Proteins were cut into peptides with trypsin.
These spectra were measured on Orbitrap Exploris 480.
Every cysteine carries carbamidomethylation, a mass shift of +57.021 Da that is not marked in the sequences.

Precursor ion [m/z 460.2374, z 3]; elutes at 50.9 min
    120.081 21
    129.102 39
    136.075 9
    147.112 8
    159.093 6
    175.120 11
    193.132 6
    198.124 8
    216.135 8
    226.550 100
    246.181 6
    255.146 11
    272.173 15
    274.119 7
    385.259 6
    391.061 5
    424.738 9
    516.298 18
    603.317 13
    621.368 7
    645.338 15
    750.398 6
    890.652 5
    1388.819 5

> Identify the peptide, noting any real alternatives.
{"KANAFAMEMIPR": "secure, 99%"}

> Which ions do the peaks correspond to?
175.120 (y1); 272.173 (y2); 385.259 (y3); 193.132 (y3^2); 516.298 (y4); 645.338 (y5); 255.146 (y2-NH3); 120.081 (imm. F)